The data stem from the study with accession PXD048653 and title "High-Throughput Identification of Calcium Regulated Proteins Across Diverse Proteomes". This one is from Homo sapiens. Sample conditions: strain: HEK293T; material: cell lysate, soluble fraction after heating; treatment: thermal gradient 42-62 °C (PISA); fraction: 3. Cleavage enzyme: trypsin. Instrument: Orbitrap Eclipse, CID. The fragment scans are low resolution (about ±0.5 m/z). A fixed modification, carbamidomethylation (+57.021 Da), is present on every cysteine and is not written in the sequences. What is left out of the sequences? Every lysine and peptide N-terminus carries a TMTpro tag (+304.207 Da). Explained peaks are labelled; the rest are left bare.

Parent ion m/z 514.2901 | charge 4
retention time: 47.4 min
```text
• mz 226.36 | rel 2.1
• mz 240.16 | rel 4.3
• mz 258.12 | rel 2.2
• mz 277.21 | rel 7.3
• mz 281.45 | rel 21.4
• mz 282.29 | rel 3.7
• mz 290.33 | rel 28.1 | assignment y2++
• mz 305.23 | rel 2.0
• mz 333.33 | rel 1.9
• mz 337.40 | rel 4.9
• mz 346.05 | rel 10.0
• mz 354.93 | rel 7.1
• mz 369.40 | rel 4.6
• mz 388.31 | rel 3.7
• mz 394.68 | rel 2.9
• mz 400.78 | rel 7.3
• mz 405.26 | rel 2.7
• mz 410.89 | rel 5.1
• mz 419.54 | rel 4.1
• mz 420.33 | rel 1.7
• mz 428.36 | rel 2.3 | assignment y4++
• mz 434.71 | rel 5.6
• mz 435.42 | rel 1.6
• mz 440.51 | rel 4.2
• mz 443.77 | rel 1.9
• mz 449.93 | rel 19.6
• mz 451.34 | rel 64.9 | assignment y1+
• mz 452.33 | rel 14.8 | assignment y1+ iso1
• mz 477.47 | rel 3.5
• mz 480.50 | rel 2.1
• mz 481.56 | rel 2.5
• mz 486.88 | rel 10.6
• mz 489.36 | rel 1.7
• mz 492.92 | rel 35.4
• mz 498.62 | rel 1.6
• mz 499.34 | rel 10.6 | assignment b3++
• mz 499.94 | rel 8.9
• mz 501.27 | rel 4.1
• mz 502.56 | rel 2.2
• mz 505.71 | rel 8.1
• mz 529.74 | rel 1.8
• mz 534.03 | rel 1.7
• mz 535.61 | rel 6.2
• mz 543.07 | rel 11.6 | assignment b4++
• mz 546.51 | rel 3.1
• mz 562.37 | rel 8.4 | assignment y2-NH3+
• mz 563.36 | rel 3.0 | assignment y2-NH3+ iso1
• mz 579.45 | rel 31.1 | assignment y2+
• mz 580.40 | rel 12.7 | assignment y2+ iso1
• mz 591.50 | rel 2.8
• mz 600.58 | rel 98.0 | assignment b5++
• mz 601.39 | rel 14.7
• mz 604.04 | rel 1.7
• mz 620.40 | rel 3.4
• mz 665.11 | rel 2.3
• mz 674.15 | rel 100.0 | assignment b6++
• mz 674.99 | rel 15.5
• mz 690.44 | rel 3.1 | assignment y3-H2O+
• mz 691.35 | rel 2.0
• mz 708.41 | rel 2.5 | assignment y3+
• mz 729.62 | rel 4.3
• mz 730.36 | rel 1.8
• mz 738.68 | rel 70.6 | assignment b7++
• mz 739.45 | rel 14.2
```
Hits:
#1 KMESDFEQK | 99%
Modifications: only the fixed ones; Calculated monoisotopic mass: 2053.1336 Da; Error: -1.1 ppm; Cleavages seen: 6 of 8; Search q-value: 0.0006; From protein: Protein diaphanous homolog 1 (DIAPH1, O60610); Species: Homo sapiens; Precursor neutral mass: 2053.131 Da; Order taken from the database: K1-E3